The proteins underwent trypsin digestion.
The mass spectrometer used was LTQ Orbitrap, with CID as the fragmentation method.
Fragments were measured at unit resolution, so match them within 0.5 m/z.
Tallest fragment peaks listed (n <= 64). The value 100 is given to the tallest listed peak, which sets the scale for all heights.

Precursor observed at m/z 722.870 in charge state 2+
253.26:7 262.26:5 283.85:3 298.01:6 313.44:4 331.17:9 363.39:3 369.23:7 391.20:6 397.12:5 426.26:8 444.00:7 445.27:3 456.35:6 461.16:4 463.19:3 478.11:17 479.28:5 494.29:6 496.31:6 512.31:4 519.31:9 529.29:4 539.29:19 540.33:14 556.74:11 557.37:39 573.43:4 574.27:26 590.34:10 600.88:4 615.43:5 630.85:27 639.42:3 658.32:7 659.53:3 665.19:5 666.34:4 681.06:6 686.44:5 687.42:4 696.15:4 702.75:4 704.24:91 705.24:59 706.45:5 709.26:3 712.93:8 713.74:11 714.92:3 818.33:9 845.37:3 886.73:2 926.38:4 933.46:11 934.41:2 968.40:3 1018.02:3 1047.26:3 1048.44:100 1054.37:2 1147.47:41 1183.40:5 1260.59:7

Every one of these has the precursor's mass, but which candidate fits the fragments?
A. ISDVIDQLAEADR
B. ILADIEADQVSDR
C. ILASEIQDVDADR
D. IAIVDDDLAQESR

Selected: D, IAIVDDDLAQESR. Matched b and y fragment ions: 1 for A, 4 for B, 5 for C and 18 for D.

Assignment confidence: 0.98
Marked peaks: {"y2 +SR": 262.26, "y3 +E": 391.20, "y4 +Q": 519.31, "y5 +A": 590.34, "y7 +DL": 818.33, "y8 +D": 933.46, "y9 +D": 1048.44, "y10 +V": 1147.47, "y10 2+": 574.27, "y11 +I": 1260.59, "y11 2+": 630.85, "b5": 512.31, "b9": 926.38, "b5-H2O": 494.29, "a4": 369.23, "parent-H2O 2+": 713.74, "y8 13C": 934.41}